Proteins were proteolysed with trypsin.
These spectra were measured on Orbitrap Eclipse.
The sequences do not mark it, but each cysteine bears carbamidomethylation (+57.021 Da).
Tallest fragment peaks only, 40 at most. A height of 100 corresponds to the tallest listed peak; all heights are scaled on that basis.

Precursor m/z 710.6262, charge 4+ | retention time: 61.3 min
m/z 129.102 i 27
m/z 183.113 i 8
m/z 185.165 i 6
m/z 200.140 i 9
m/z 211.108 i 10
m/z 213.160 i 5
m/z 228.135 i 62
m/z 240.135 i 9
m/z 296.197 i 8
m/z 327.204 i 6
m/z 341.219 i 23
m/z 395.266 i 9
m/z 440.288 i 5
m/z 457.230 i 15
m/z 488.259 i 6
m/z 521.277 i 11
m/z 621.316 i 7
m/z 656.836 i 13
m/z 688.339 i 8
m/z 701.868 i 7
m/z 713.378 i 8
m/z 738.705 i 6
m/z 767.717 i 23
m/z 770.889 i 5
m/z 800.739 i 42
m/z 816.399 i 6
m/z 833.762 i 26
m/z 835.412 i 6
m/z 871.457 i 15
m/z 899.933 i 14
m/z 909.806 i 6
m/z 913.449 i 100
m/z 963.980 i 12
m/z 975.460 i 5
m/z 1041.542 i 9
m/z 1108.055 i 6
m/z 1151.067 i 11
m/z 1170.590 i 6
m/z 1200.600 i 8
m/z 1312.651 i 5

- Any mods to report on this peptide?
  No, nothing to report.

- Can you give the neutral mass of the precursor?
  Taking the proton mass 1.00728 off the m/z and then multiplying by 4 gives 2838.476 Da.

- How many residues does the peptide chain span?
  Peptide length = 26 residues.

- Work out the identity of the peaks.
  488.26 y4, 688.34 y6, 816.40 y7, 913.45 y8, 457.23 y8^2, 1041.54 y9, 521.28 y9^2, 1170.59 y10, 621.32 y11^2, 656.84 y12^2, 713.38 y13^2, 770.89 y14^2, 835.41 y15^2, 899.93 y16^2, 963.98 y17^2, 738.71 y20^3, 1151.07 y21^2, 767.72 y21^3, 1200.60 y22^2, 800.74 y22^3, 833.76 y23^3, 871.46 y24^3, 228.14 b2, 341.22 b3, 440.29 b4, 211.11 b2-17, 200.14 a2, 185.17 int(IV-28), 213.16 int(IV), 327.20 int(NIV)

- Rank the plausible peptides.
  LNIVVSSSLKEEDIAAEKPQAEGQQR (99%)